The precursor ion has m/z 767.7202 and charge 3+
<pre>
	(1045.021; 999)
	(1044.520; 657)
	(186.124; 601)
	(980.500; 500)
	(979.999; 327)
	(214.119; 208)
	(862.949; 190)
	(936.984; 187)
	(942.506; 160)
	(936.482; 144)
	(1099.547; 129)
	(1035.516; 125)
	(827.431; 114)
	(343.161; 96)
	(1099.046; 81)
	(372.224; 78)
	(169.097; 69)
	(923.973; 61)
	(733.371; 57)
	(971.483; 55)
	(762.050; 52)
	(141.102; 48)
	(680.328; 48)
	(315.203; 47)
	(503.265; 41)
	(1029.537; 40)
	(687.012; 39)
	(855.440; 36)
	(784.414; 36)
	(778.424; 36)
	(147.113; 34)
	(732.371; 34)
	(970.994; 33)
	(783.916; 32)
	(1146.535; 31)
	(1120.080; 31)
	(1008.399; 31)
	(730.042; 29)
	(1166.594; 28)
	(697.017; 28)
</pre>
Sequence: NVESFASMLRHSPLTQMGPAK (99%)
Elemental formula: C99H161N29O30S2
Theoretical neutral mass: 2300.1406 Da
Precursor mass error: -0.8 ppm
Explained intensity: 89%
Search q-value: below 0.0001
Ions assigned: 147.113 y1 +K, 315.203 y3 +PA, 372.224 y4 +G, 503.265 y5 +M, 732.371 y7 +TQ, 942.506 y9 +PL, 1029.537 y10 +S, 1166.594 y11 +H, 783.916 y14^2 +MLR, 827.431 y15^2 +S, 862.949 y16^2 +A, 936.482 y17^2 +F, 979.999 y18^2 +S, 1044.520 y19^2 +E, 214.119 b2 +NV, 343.161 b3 +E, 680.328 b12^2, 970.994 y18-H2O^2, 971.483 y18-NH3^2, 1035.516 y19-H2O^2, 186.124 a2, 762.050 precursor-NH3^3, 141.102 PA-CO internal, 169.097 PA internal, 784.414 y14^2 M+1, 936.984 y17^2 M+1, 980.500 y18^2 M+1, 1045.021 y19^2 M+1

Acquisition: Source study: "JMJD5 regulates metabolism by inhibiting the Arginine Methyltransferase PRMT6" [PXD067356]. Organisms in this study: Homo sapiens and Mus musculus. The sample: genotype: JMJD5 catalytically dead mutant. The sample was digested using trypsin. Fragmentation was carried out by HCD, with Orbitrap Fusion Lumos as the instrument.